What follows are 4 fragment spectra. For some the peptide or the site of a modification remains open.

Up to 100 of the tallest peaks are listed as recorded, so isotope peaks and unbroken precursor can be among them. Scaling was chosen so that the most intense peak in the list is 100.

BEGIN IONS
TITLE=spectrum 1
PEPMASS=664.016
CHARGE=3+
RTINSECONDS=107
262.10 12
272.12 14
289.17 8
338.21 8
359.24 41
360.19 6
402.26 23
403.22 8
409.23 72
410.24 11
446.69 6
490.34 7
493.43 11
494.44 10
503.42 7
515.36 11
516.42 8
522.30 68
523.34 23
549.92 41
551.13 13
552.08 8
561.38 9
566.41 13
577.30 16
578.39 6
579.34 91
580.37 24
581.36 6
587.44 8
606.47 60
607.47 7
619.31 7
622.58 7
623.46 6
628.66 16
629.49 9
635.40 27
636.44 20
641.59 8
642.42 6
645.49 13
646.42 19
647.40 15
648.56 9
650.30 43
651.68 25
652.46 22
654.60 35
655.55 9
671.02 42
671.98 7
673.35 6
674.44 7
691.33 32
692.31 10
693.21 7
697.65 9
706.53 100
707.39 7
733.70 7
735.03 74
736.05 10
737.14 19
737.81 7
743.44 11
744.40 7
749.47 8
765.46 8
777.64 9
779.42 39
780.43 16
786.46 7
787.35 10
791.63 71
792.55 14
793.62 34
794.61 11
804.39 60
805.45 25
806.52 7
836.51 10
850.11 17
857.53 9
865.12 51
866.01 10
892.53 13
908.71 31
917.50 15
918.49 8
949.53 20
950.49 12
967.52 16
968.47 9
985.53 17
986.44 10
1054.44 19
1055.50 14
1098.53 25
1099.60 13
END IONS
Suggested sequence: [Acetyl]-KDLSEELQILEAGLFSR - 75% / anything else - 25%
Explained peaks:
y2: 262.10
y3: 409.23
y3 13C: 410.24
y8++: 446.69
b8++: 493.43
y9++: 503.42
y4: 522.30
y4 13C: 523.34
b9++: 549.92
y5: 579.34
y5 13C: 580.37
b10++: 606.47
y6: 650.30
b11++: 671.02
b12++: 706.53
b13++: 735.03
y7: 779.42
y7 13C: 780.43
b14++: 791.63
b15++: 865.12
y8: 892.53
b16++: 908.71
b8-H2O: 967.52
b8-H2O 13C: 968.47
b8: 985.53
b8 13C: 986.44
b9: 1098.53
b9 13C: 1099.60

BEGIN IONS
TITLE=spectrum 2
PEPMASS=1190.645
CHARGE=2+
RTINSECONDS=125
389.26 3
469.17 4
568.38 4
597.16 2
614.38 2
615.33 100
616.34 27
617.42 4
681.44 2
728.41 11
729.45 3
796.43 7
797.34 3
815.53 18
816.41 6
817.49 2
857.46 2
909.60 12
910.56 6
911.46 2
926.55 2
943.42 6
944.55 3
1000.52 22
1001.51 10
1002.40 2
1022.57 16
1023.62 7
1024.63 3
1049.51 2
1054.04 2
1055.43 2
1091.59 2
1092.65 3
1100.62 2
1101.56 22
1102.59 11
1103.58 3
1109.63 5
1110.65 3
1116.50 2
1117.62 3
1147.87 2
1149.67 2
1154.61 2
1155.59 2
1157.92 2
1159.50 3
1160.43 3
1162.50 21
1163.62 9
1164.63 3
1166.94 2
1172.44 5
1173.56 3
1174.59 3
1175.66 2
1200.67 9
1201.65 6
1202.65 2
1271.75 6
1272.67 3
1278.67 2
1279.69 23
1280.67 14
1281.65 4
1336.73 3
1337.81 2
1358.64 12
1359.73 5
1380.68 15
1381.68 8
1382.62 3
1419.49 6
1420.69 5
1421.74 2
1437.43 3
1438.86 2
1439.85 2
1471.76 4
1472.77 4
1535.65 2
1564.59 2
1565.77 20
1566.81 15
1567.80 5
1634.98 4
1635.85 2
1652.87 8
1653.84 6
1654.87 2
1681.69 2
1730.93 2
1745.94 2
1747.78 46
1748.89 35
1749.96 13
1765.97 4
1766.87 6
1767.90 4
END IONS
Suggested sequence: [Delta:H(2)C(2)]-AGVSNLLDILSAVTGQSIPELEK - 90%
Bond coverage: 13 of 22
Explained peaks:
y3: 389.26
b6: 568.38
y5: 615.33
y5 13C: 616.34
y6: 728.41
y6 13C: 729.45
b8: 796.43
y7: 815.53
y7 13C: 816.41
b9: 909.60
b9 13C: 910.56
y8-NH3: 926.55
y8: 943.42
y8 13C: 944.55
y9: 1000.52
y9 13C: 1001.51
b10: 1022.57
b10 13C: 1023.62
b11-H2O: 1091.59
b11-NH3: 1092.65
y10: 1101.56
y10 13C: 1102.59
b11: 1109.63
b11 13C: 1110.65
b12-H2O: 1162.50
y11: 1200.67
y11 13C: 1201.65
y12: 1271.75
y12 13C: 1272.67
b13: 1279.69
b13 13C: 1280.67
y13: 1358.64
y13 13C: 1359.73
b14: 1380.68
b14 13C: 1381.68
y14: 1471.76
y14 13C: 1472.77
b16: 1565.77
b17-H2O: 1634.98
b17: 1652.87
b17 13C: 1653.84
b18: 1765.97

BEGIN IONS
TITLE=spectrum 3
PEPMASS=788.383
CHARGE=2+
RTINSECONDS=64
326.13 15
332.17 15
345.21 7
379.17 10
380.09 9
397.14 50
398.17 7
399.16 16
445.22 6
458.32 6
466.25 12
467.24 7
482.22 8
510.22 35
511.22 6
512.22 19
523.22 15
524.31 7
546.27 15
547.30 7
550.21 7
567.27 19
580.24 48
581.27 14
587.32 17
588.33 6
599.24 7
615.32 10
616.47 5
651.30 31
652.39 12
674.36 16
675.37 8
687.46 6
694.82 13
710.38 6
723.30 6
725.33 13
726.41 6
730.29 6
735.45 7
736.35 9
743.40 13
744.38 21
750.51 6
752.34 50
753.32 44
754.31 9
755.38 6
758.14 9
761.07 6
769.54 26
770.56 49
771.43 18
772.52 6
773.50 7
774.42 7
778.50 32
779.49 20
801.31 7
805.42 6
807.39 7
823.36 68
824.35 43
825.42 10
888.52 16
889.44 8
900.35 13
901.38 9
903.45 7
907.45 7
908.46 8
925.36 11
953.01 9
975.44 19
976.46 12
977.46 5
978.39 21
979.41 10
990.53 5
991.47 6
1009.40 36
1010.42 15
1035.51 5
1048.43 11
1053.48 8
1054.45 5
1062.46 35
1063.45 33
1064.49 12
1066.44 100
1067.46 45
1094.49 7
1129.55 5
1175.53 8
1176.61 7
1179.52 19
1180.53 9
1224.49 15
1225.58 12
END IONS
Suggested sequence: [Delta:H(2)C(2)]-QGNALGWATAGGSGFR - 90%
Bond coverage: 10 of 15
Explained peaks:
b3: 326.13
y3 or b4-H2O: 379.17
b4: 397.14
b4 13C: 398.17
y4: 466.25
a5: 482.22
b5: 510.22
b5 13C: 511.22
y5: 523.22
y5 13C: 524.31
b6-NH3: 550.21
b6: 567.27
y6: 580.24
y6 13C: 581.27
y7: 651.30
y7 13C: 652.39
a7: 725.33
b7-NH3: 736.35
y8: 752.34
y9-H2O: 805.42
b8-NH3: 807.39
y9: 823.36
b9-H2O: 907.45
b9-NH3: 908.46
b9: 925.36
b10-H2O: 978.39
y10-H2O: 991.47
y10: 1009.40
y10 13C: 1010.42
b11-H2O: 1035.51
y11-H2O: 1048.43
b11: 1053.48
b11 13C: 1054.45
y11: 1066.44
y11 13C: 1067.46
y12 or b13-H2O: 1179.52

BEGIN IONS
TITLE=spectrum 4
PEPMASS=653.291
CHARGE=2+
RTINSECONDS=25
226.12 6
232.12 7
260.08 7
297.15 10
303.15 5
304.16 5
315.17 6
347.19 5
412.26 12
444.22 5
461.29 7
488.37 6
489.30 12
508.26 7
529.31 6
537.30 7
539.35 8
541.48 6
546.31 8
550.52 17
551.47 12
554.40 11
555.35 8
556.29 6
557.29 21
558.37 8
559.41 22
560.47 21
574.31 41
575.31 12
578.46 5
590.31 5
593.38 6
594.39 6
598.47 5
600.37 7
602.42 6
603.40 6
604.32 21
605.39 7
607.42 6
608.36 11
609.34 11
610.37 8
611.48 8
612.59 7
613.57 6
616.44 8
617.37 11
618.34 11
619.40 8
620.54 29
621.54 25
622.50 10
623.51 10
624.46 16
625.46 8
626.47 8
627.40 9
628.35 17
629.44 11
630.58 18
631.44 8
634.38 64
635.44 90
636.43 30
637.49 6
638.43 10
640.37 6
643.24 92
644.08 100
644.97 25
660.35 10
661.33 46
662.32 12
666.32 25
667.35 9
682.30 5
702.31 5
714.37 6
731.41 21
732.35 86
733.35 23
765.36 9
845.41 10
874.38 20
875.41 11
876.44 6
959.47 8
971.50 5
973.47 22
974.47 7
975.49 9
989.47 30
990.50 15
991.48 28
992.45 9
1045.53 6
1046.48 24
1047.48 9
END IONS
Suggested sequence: C[Carbamidomethyl]VSNIAGN[Deamidated]GEQR - 98%
Bond coverage: 9 of 11
Explained peaks:
a2: 232.12
b2: 260.08
y2: 303.15
b3: 347.19
b4-NH3: 444.22
b4: 461.29
y4: 489.30
a5: 546.31
b5-NH3: 557.29
b5-NH3 13C: 558.37
b5: 574.31
b5 13C: 575.31
y5: 604.32
y5 13C: 605.39
a6: 617.37
b6-H2O: 627.40
b6-NH3: 628.35
parent-H2O++: 644.08
y6: 661.33
y6 13C: 662.32
b7: 702.31
y7-H2O: 714.37
y7: 732.35
y7 13C: 733.35
y8: 845.41
b9: 874.38
b9 13C: 875.41
y9: 959.47
a10: 975.49
y10: 1046.48
y10 13C: 1047.48

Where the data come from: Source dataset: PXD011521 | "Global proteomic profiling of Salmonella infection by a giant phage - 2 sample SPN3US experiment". The proteins were cleaved with trypsin. MS instrument: LTQ Orbitrap Velos. MS2 resolution: low (0.5 m/z tolerance).